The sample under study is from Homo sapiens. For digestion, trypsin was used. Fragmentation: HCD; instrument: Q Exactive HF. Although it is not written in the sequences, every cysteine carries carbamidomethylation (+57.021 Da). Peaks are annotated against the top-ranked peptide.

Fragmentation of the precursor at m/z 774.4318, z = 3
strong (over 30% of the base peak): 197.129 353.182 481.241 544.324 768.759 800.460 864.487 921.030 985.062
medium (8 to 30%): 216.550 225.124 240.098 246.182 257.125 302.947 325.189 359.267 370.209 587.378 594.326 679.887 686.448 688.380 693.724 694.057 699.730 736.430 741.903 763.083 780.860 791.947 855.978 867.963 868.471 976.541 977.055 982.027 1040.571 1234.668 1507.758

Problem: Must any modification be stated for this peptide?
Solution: Yes (cyclisation to pyroglutamate on the N-terminus).

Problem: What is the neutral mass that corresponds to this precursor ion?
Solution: Evaluating 3 × (m/z − 1.00728) gives 2320.274 Da.

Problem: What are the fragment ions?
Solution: 246.182 is y2 +VK, 359.267 is y3 +I, 587.378 is y5 +VE, 686.448 is y6 +V, 544.324 is y10²⁺, 679.887 is y12²⁺ +RD, 736.430 is y13²⁺ +L, 800.460 is y14²⁺ +Q, 864.487 is y15²⁺ +Q, 921.030 is y16²⁺ +L, 985.062 is y17²⁺ +Q, 699.730 is y18³⁺ +Q, 225.124 is b2 +[Gln->pyro-Glu]-QL, 353.182 is b3 +Q, 481.241 is b4 +Q, 594.326 is b5 +L, 1234.668 is b10, 1507.758 is b13 +SGE, 867.963 is b15²⁺ +KV, 982.027 is b17²⁺ +VE, 791.947 is y14-NH3²⁺, 855.978 is y15-NH3²⁺, 976.541 is y17-NH3²⁺, 1040.571 is y18-NH3²⁺, 197.129 is a2, 325.189 is a3, 768.759 is parent-NH3³⁺, 257.125 is int. QQ, 370.209 is int. LQQ, 868.471 is b15²⁺ iso1

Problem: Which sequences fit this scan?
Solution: [Gln->pyro-Glu]-QLQQLQQLRDSGEKVVEIVK
Estimated probability: 99%
Other contenders: n/a